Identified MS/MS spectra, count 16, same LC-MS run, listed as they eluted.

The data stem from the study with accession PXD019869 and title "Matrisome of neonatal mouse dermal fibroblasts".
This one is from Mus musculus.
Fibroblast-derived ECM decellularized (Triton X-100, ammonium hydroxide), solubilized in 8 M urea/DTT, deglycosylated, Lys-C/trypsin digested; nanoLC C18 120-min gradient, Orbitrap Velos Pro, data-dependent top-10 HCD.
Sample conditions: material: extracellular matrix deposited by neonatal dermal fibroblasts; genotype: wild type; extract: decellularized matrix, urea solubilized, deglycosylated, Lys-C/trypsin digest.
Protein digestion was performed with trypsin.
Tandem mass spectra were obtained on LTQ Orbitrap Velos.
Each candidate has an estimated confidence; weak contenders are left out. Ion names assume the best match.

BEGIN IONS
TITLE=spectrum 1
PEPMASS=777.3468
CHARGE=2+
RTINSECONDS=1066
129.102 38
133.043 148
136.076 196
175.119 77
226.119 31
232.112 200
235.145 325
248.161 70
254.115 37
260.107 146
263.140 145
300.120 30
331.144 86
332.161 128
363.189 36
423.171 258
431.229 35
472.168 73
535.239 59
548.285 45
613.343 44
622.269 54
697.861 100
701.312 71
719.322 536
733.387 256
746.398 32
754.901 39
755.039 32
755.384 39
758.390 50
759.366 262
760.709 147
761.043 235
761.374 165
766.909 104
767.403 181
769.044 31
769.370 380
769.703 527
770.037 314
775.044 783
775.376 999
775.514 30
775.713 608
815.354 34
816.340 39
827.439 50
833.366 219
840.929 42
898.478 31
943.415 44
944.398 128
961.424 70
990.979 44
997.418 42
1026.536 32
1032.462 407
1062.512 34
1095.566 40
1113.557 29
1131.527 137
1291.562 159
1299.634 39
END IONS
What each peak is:
- y1-H2O+, 129.102
- imm(C(cam)), 133.043
- imm(Y), 136.076
- a2+, 235.145
- y2+, 248.161
- b2+, 263.140
- internal C(cam)VA, 331.144
- y3+, 363.189
- b3+, 423.171
- internal PSGDD, 472.168
- y5+, 535.239
- y6+, 622.269
- y7-H2O+, 701.312
- y7+, 719.322
- y8-H2O+, 815.354
- y8-NH3+, 816.340
- y8+, 833.366
- y9-H2O+, 943.415
- y9-NH3+, 944.398
- y9+, 961.424
- y10+, 1032.462
- y11+, 1131.527
- y12+, 1291.562
Likeliest peptide: YVC(cam)VAQNPSGDDTK (confident, 99%)

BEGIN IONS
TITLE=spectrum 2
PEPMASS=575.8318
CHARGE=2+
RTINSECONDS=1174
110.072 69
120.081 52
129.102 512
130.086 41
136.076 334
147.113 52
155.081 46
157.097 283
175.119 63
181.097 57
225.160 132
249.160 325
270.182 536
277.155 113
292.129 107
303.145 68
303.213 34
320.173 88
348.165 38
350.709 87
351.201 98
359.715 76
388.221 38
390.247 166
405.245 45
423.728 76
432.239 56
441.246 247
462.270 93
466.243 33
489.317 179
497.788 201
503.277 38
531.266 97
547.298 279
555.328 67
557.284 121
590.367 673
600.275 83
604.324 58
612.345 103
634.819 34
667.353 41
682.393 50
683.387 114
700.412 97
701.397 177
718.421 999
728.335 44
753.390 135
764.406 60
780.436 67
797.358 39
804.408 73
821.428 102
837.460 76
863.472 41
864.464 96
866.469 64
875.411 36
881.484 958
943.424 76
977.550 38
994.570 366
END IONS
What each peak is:
- a2+, 129.102
- y1-NH3+, 130.086
- imm(Y), 136.076
- y1+, 147.113
- b2+, 157.097
- internal LY-CO, 249.160
- b3+, 270.182
- internal LY, 277.155
- internal YQ, 292.129
- y2+, 303.213
- y6-H2O++, 350.709
- y6-NH3++, 351.201
- y6++, 359.715
- y3+, 390.247
- y7-H2O++, 432.239
- y7++, 441.246
- y4+, 489.317
- y8++, 497.788
- y5+, 590.367
- y6-H2O+, 700.412
- y6-NH3+, 701.397
- y6+, 718.421
- y7-H2O+, 863.472
- y7-NH3+, 864.464
- y7+, 881.484
- y8-NH3+, 977.550
- y8+, 994.570
Likeliest peptide: GVLYQTVSRK (confident, 99%)

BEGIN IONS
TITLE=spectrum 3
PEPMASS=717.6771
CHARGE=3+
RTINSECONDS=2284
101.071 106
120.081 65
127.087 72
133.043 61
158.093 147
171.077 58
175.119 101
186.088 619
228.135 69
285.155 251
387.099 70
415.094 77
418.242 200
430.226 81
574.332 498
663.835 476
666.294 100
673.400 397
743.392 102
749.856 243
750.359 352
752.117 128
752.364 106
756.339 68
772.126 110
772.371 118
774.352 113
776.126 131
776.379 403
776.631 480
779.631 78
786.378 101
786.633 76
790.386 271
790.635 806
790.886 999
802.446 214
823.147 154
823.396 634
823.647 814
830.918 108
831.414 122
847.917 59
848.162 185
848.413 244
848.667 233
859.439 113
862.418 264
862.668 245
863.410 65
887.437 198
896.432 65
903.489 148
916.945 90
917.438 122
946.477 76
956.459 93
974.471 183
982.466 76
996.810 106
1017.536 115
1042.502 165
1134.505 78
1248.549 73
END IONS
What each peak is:
- imm(F), 120.081
- imm(C(cam)), 133.043
- y1-NH3+, 158.093
- y1+, 175.119
- y4+, 418.242
- y6+, 574.332
- b13-H2O++, 666.294
- y7+, 673.400
- y15-H2O++, 752.364
- b8-H2O+, 756.339
- b8+, 774.352
- y8+, 802.446
- a9+, 859.439
- b9+, 887.437
- y9+, 903.489
- y18-NH3++, 916.945
- y18-NH3++ 13C, 917.438
- a10+, 946.477
- b10-H2O+, 956.459
- b10+, 974.471
- y10+, 1017.536
- b11+, 1134.505
- b12+, 1248.549
Likeliest peptide: FGPRGDGSLSC(cam)NTEVGVGVSR (confident, 99%)

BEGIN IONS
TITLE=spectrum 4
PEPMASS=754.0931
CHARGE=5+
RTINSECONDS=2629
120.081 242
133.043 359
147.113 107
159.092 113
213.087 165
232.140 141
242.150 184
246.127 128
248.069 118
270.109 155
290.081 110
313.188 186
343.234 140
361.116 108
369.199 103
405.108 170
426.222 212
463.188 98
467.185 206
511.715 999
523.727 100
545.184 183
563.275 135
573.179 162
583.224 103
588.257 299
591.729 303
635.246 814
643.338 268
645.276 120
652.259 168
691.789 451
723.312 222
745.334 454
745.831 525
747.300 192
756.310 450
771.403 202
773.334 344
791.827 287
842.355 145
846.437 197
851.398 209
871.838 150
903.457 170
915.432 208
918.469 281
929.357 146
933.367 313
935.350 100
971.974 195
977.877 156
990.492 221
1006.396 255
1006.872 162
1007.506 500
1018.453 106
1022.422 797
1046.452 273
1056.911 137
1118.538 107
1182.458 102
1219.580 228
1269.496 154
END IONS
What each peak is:
- imm(F), 120.081
- imm(C(cam)), 133.043
- internal PD, 213.087
- y2+, 232.140
- internal SC(cam), 248.069
- internal GPD, 270.109
- internal C(cam)E, 290.081
- internal C(cam)AE, 361.116
- y3+, 369.199
- internal C(cam)ED, 405.108
- y4+, 426.222
- y8++, 463.188
- b8++, 467.185
- y9++, 511.715
- b9++, 523.727
- y5+, 563.275
- y10-NH3++, 583.224
- b5+, 588.257
- y10++, 591.729
- y11++, 635.246
- b6+, 645.276
- y17+++, 652.259
- y12++, 691.789
- y6+, 723.312
- y13-H2O++, 747.300
- y13++, 756.310
- b7+, 773.334
- y14++, 791.827
- y15++, 871.838
- y16++, 929.357
- b8+, 933.367
- y17++, 977.877
- y18++, 1006.396
- a9+, 1018.453
- y9+, 1022.422
- b9+, 1046.452
- y19++, 1056.911
- y10+, 1182.458
- y11+, 1269.496
Likeliest peptide: GRC(cam)VDGQC(cam)IC(cam)EDGFTGPDC(cam)AELSC(cam)PSDC(cam)HGHGR (confident, 99%)

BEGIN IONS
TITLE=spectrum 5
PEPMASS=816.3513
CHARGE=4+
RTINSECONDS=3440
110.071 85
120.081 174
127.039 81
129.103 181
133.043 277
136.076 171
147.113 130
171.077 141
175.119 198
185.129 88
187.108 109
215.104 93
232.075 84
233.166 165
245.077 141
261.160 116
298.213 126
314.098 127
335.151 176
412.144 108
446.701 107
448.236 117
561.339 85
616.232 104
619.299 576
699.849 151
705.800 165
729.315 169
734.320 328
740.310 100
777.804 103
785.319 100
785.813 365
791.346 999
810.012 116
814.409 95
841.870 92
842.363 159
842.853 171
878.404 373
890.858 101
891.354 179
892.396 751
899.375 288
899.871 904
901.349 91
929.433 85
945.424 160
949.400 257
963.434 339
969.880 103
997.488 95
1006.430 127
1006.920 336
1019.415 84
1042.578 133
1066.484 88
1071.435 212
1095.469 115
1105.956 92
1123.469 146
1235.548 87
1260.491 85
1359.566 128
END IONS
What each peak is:
- imm(H), 110.071
- imm(F), 120.081
- a1+, 133.043
- y1+, 175.119
- y2+, 335.151
- b3+, 412.144
- y3+, 448.236
- b5+, 616.232
- y5+, 619.299
- b6+, 729.315
- b13++, 785.319
- b14++, 841.870
- b15-NH3++, 890.858
- b15-NH3++ 13C, 891.354
- b15++, 899.375
- b8+, 929.433
- y9-NH3+, 945.424
- b17++, 1006.430
- b9+, 1066.484
Likeliest peptide: C(cam)NHGFILSHNNDC(cam)IDVDEC(cam)ATGNGNLC(cam)R (fairly confident, 90%)

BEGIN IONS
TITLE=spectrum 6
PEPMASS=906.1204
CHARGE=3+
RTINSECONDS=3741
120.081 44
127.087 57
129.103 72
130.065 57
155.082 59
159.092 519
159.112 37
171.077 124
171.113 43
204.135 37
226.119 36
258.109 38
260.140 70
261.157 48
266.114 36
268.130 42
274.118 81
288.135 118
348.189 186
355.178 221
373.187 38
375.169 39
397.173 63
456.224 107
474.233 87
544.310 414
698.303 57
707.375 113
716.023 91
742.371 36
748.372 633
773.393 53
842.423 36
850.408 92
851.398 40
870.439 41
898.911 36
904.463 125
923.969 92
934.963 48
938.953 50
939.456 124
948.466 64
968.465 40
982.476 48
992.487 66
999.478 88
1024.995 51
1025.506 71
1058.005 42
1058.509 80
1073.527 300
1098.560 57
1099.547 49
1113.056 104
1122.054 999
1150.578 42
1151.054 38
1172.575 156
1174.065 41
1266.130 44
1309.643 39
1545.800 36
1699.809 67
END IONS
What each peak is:
- y1-H2O+, 129.103
- imm(W), 159.092
- a2+, 159.112
- y2+, 204.135
- internal WT-CO, 260.140
- y3+, 261.157
- internal SW, 274.118
- internal WT, 288.135
- y4+, 348.189
- b3-H2O+, 355.178
- b3+, 373.187
- internal SWT, 375.169
- internal PPSD, 397.173
- b4-H2O+, 456.224
- b4+, 474.233
- y6+, 544.310
- y7+, 707.375
- y8+, 870.439
- b16++, 923.969
- y9+, 999.478
- y18++, 1024.995
- y19++, 1073.527
- y10+, 1098.560
- y20-H2O++, 1113.056
- y20++, 1122.054
- y21++, 1172.575
- y13+, 1545.800
Likeliest peptide: VSWTPPSDSVDRYKVEYYPVSGGK (fairly confident, 90%)

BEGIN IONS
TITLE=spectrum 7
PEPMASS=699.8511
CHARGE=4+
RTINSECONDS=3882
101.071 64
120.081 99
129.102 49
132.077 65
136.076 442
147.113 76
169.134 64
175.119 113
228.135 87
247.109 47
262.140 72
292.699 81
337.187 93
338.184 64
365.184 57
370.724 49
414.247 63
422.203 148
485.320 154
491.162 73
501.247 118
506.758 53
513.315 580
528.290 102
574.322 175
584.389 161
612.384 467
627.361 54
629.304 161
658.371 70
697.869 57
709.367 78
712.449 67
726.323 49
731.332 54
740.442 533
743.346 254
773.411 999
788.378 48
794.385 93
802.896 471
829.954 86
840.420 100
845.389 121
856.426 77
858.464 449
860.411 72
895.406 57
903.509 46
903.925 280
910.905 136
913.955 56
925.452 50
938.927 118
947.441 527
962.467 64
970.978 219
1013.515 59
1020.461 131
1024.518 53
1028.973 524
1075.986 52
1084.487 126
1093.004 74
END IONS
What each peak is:
- imm(Q), 101.071
- imm(F), 120.081
- imm(Y), 136.076
- y1+, 175.119
- internal VQ, 228.135
- y2+, 338.184
- b7++, 370.724
- b4+, 414.247
- a5+, 485.320
- y3+, 501.247
- b5+, 513.315
- a6+, 584.389
- b6+, 612.384
- y4+, 629.304
- a7+, 712.449
- y5-NH3+, 726.323
- b7+, 740.442
- y5+, 743.346
- y12-NH3++, 794.385
- y12++, 802.896
- b15++, 840.420
- y6+, 856.426
- y13++, 860.411
- y14-NH3++, 895.406
- b8+, 903.509
- y14++, 903.925
- b16++, 913.955
- y15-NH3++, 938.927
- y15++, 947.441
- b17-NH3++, 962.467
- b17++, 970.978
- y16-NH3++, 1020.461
- y16++, 1028.973
- y17-NH3++, 1084.487
- y17++, 1093.004
Likeliest peptide: TRVGVVQYSSDTRTEFNLNQYYR (confident, 99%)

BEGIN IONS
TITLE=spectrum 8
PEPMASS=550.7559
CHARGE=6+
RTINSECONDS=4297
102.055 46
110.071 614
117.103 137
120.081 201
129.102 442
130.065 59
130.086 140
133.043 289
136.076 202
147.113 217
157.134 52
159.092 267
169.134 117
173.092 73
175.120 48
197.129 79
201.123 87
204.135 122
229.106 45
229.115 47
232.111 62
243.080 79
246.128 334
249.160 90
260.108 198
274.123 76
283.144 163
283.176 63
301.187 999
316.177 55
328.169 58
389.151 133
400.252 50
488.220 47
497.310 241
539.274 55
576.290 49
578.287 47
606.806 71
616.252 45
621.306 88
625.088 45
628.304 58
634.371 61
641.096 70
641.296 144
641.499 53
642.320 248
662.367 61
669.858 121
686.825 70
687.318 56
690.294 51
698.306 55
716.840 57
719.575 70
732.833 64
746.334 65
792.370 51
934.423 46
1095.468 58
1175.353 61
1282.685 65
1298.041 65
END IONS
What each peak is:
- imm(E), 102.055
- imm(H), 110.071
- imm(F), 120.081
- y1-H2O+, 129.102
- y1-NH3+, 130.086
- imm(C(cam)), 133.043
- y1+, 147.113
- imm(W), 159.092
- internal PV-CO, 169.134
- internal PV, 197.129
- y2+, 204.135
- a2+, 232.111
- internal C(cam)L-CO, 246.128
- y5++, 249.160
- b2+, 260.108
- internal C(cam)L, 274.123
- y3-H2O+, 283.176
- y3+, 301.187
- internal C(cam)LD, 389.151
- y4+, 400.252
- b4+, 488.220
- y5+, 497.310
- y10++, 576.290
- y6+, 634.371
- y12++, 698.306
Likeliest peptide: VC(cam)LDIRM(ox)EHC(cam)FLKWDEDEC(cam)IHPVPGK (fairly confident, 85%)

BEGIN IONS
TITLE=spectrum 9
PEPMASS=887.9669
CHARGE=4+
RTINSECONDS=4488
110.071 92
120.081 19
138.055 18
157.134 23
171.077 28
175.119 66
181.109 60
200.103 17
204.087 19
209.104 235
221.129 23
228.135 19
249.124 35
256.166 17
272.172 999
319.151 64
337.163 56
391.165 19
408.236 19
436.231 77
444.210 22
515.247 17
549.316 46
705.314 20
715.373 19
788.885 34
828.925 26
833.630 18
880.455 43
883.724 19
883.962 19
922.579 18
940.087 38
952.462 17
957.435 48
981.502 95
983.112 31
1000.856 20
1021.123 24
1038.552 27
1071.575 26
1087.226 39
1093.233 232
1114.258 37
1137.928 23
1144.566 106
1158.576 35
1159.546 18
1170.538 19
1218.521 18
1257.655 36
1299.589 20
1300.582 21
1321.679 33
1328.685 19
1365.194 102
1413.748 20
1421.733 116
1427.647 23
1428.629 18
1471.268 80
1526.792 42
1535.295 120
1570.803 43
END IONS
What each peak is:
- imm(H), 110.071
- y1+, 175.119
- a2+, 181.109
- internal AQ, 200.103
- b2+, 209.104
- internal QV, 228.135
- y2+, 272.172
- b3-H2O+, 319.151
- b3+, 337.163
- a4+, 408.236
- b4+, 436.231
- internal ITND, 444.210
- b5+, 549.316
- y6+, 715.373
- y28+++, 1000.856
- y29+++, 1038.552
- y30+++, 1071.575
- b31+++, 1093.233
- y31+++, 1114.258
- y32+++, 1137.928
- y26++, 1413.748
Likeliest peptide: HAQVISSSGIVSLGIGDRNIDRTDLQTITNDPR (fairly confident, 90%)

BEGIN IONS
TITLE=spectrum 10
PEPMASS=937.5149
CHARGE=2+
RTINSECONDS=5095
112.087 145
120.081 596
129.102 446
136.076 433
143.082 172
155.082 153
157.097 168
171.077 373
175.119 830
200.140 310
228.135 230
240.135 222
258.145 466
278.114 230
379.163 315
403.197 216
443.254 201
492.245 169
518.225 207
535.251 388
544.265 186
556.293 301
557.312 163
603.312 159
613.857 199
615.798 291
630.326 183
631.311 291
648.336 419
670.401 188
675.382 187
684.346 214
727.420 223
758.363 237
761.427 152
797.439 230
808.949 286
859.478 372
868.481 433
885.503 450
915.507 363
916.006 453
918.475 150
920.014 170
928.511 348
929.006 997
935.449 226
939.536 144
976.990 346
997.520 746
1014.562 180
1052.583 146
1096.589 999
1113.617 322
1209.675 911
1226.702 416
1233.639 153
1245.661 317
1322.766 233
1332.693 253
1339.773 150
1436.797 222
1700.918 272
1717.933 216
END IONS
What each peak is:
- imm(R-NH3), 112.087
- a2+, 129.102
- imm(Y), 136.076
- b2+, 157.097
- y1+, 175.119
- internal NI-CO, 200.140
- internal NI, 228.135
- b3-H2O+, 240.135
- b3+, 258.145
- internal YN, 278.114
- internal TYN, 379.163
- b4-H2O+, 403.197
- internal TYNI, 492.245
- b5-NH3+, 518.225
- b5+, 535.251
- y4-NH3+, 556.293
- y9++, 557.312
- y10++, 613.857
- b6-H2O+, 630.326
- b6-NH3+, 631.311
- b6+, 648.336
- y11++, 670.401
- y5-NH3+, 684.346
- y12++, 727.420
- b7+, 761.427
- y6-NH3+, 797.439
- y13++, 808.949
- y14++, 859.478
- y7-NH3+, 868.481
- y7+, 885.503
- precursor-H2O++, 928.511
- precursor-NH3++, 929.006
- y8-NH3+, 997.520
- y8+, 1014.562
- y9-NH3+, 1096.589
- y9+, 1113.617
- y10-NH3+, 1209.675
- y10+, 1226.702
- y11-NH3+, 1322.766
- y11+, 1339.773
- y12-NH3+, 1436.797
- y14-NH3+, 1700.918
- y14+, 1717.933
Likeliest peptide: GVTYNIIVEALQNQRR (confident, 99%)

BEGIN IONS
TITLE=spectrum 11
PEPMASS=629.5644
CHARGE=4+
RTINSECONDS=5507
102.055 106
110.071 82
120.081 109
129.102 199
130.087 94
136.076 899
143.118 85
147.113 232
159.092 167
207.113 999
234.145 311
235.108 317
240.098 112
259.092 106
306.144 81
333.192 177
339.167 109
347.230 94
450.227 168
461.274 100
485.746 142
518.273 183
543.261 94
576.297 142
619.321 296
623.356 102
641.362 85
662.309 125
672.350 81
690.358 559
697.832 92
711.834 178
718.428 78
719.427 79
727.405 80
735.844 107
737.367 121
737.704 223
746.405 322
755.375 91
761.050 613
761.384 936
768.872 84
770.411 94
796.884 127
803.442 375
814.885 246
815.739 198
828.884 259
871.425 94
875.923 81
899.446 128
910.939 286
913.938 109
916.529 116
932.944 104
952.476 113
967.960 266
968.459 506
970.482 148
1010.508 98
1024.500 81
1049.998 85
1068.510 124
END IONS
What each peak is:
- imm(E), 102.055
- imm(F), 120.081
- y1-H2O+, 129.102
- y1-NH3+, 130.087
- imm(Y), 136.076
- y1+, 147.113
- imm(W), 159.092
- a2+, 207.113
- y2+, 234.145
- b2+, 235.108
- internal EE, 259.092
- b3+, 306.144
- y3+, 347.230
- y4+, 461.274
- y5+, 576.297
- b12++, 662.309
- b13++, 735.844
- y19+++, 737.367
- y19+++ 13C, 737.704
- y7+, 746.405
- y20+++, 761.050
- y20+++ 13C, 761.384
- b14++, 828.884
- b16++, 913.938
- b17++, 970.482
Likeliest peptide: AYAAGFGDRREEFWLGLDNLSK (confident, 99%)

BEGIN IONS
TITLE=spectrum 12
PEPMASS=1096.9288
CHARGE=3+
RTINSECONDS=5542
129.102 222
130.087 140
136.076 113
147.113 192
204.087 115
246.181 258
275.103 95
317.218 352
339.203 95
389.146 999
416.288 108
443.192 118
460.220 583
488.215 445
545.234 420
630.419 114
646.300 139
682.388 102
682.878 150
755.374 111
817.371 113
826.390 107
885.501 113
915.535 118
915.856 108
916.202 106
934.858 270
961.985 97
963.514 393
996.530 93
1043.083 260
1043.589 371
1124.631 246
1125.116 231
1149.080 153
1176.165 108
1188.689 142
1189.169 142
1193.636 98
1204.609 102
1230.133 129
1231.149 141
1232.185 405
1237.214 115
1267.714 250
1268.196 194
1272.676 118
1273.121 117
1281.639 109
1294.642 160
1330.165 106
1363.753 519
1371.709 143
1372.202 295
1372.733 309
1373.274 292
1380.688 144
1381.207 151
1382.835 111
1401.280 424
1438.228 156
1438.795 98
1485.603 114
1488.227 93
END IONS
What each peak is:
- y1-H2O+, 129.102
- y1-NH3+, 130.087
- imm(Y), 136.076
- y1+, 147.113
- y2+, 246.181
- b2+, 275.103
- y3+, 317.218
- internal LQP, 339.203
- b3+, 389.146
- y4+, 416.288
- a4+, 460.220
- b4+, 488.215
- b5+, 545.234
- y6+, 630.419
- y13++, 682.388
- b7+, 755.374
- b17++, 963.514
- y19++, 1043.083
- y19++ 13C, 1043.589
- y20++, 1124.631
- y21++, 1188.689
- b11+, 1204.609
- b22++, 1230.133
- y22++, 1232.185
- y23++, 1267.714
- b24++, 1330.165
- y13+, 1363.753
- b25-H2O++, 1371.709
- b25-NH3++, 1372.202
- b25++, 1380.688
- y26++, 1401.280
Likeliest peptide: (pyro)-QYNVGPLASKYPLRNLQPGSEYTVTLVAVK (confident, 99%)

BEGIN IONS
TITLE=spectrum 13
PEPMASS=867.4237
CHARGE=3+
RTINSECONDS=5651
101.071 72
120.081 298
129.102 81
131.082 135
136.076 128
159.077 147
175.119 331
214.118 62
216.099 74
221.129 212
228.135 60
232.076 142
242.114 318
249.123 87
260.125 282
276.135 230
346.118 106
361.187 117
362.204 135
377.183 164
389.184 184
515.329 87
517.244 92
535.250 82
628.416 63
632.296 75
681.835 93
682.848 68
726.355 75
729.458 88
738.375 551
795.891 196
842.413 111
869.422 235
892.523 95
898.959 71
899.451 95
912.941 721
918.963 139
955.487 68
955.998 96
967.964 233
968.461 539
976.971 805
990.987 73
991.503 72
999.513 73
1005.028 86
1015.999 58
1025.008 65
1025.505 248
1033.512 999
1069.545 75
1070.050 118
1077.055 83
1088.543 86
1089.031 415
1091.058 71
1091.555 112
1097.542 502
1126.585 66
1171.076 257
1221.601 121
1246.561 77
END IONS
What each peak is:
- imm(Q), 101.071
- imm(F), 120.081
- a2+, 131.082
- b2+, 159.077
- y1+, 175.119
- internal QS, 216.099
- internal TF-CO, 221.129
- b3-H2O+, 242.114
- internal TF, 249.123
- b3+, 260.125
- internal FQ, 276.135
- internal TFQ, 377.183
- b4-H2O+, 389.184
- b5-H2O+, 517.244
- b5+, 535.250
- y10++, 632.296
- y11++, 681.835
- y12++, 738.375
- y13++, 795.891
- y14++, 869.422
- y15++, 912.941
- y16-H2O++, 967.964
- y16-NH3++, 968.461
- y16++, 976.971
- y8-NH3+, 999.513
- y17-NH3++, 1025.008
- y17++, 1033.512
- y18-H2O++, 1088.543
- y18-NH3++, 1089.031
- y18++, 1097.542
- y19++, 1171.076
- y20++, 1221.601
- y10-NH3+, 1246.561
Likeliest peptide: SATFQIQSFDIVC(cam)SPVWTSRDR (confident, 99%)

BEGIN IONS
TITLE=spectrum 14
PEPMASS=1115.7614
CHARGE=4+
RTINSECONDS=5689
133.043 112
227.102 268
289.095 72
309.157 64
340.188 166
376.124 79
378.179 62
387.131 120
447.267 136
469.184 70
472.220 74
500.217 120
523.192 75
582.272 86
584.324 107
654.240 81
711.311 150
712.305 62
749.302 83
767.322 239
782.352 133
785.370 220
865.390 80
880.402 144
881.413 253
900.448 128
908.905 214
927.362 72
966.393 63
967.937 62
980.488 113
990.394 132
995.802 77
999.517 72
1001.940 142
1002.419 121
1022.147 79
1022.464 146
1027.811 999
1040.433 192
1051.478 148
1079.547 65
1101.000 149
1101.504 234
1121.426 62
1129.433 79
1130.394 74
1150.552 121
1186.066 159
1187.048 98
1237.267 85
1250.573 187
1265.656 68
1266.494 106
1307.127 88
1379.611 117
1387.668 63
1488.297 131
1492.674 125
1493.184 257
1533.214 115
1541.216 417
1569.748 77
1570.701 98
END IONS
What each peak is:
- imm(C(cam)), 133.043
- internal PE, 227.102
- internal C(cam)Q, 289.095
- internal PPN, 309.157
- internal PEL, 340.188
- internal C(cam)PE, 387.131
- y4+, 447.267
- internal PPNC(cam), 469.184
- internal LC(cam)PE, 500.217
- internal PPNC(cam)I, 582.272
- y5+, 584.324
- internal PPNC(cam)IE, 711.311
- b6-H2O+, 749.302
- b6+, 767.322
- y14++, 785.370
- y15++, 865.390
- b7+, 880.402
- y8+, 900.448
- y16++, 908.905
- y9+, 999.517
- y18++, 1001.940
- y28+++, 1027.811
- b8+, 1040.433
- y19++, 1051.478
- y20++, 1101.000
- y20++ 13C, 1101.504
- y21++, 1150.552
- y22++, 1186.066
- y23++, 1250.573
- y24++, 1307.127
- b11+, 1379.611
- y27++, 1492.674
- y27++ 13C, 1493.184
- y28++, 1541.216
- y14+, 1569.748
Likeliest peptide: ISC(cam)QFMLC(cam)PELPPNC(cam)IEAVVVADSC(cam)PQC(cam)GQVGC(cam)VHSGRK (confident, 99%)

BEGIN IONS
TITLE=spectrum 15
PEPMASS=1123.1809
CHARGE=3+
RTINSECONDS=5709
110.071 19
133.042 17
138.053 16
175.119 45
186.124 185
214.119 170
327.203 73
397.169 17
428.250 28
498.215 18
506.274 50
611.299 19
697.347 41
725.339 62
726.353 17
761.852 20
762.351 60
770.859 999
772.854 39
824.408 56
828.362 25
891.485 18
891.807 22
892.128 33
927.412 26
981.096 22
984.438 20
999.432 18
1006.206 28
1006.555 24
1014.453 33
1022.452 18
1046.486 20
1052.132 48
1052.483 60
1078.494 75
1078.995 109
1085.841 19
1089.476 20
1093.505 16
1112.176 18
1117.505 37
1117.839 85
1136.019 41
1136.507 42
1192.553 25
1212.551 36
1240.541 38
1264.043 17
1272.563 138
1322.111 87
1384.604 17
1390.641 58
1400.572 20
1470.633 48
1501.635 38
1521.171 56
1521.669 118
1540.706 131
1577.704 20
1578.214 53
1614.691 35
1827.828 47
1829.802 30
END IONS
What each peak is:
- imm(H), 110.071
- imm(C(cam)), 133.042
- y1+, 175.119
- a2+, 186.124
- b2+, 214.119
- b3+, 327.203
- b4+, 428.250
- internal TC(cam)HV, 498.215
- y4+, 506.274
- a6+, 697.347
- b6+, 725.339
- y13-H2O++, 761.852
- y13-NH3++, 762.351
- y13++, 770.859
- b7+, 824.408
- b8+, 984.438
- y25+++, 1014.453
- y18++, 1078.494
- y18++ 13C, 1078.995
- precursor-NH3+++, 1117.505
- precursor-NH3+++ 13C, 1117.839
- y19++, 1136.019
- y20++, 1192.553
- b10+, 1212.551
- y21-NH3++, 1264.043
- y21++, 1272.563
- y22++, 1322.111
- y23++, 1390.641
- y24++, 1470.633
- y25++, 1521.171
- y25++ 13C, 1521.669
- y13+, 1540.706
- y26++, 1577.704
- y26++ 13C, 1578.214
- b15+, 1827.828
Likeliest peptide: NVLTC(cam)HVC(cam)LDIC(cam)NIDPSC(cam)GFGSWRPSFR (fairly confident, 90%)

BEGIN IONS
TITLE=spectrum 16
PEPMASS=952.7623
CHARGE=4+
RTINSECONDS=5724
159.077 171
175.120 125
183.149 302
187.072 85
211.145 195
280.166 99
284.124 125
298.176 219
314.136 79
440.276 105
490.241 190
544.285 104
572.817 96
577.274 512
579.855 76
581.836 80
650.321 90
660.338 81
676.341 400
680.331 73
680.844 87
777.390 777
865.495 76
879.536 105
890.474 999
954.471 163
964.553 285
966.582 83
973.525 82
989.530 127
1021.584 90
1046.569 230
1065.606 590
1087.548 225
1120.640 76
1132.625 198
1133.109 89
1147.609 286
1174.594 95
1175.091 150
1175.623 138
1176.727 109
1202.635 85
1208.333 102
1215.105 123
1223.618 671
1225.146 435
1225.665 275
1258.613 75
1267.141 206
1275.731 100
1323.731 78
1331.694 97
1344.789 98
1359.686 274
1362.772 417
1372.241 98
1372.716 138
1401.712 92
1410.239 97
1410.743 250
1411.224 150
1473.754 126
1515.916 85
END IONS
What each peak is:
- a2+, 159.077
- y1+, 175.120
- internal PI-CO, 183.149
- b2+, 187.072
- internal PI, 211.145
- internal VTP-H2O, 280.166
- b3+, 284.124
- internal VTP, 298.176
- internal PDT, 314.136
- y3+, 490.241
- b11-H2O++, 572.817
- y4+, 577.274
- b11++, 581.836
- y5+, 676.341
- y6+, 777.390
- b8+, 865.495
- y7+, 890.474
- b9+, 964.553
- b28+++, 973.525
- y8+, 989.530
- y9+, 1046.569
- b10+, 1065.606
- b21++, 1132.625
- y10+, 1147.609
- y21++, 1175.091
- y32+++, 1175.623
- y22-NH3++, 1215.105
- y22++, 1223.618
- b23++, 1225.146
- y23-NH3++, 1258.613
- y23++, 1267.141
- b12+, 1275.731
- b13-H2O+, 1344.789
- y12+, 1359.686
- b13+, 1362.772
- b26-H2O++, 1372.716
- b27-NH3++, 1401.712
- b27++, 1410.239
- b27++ 13C, 1410.743
- y13+, 1473.754
Likeliest peptide: DAPIVNRVVTPLSPPTNLHLEANPDTGVLTVSWER (confident, 99%)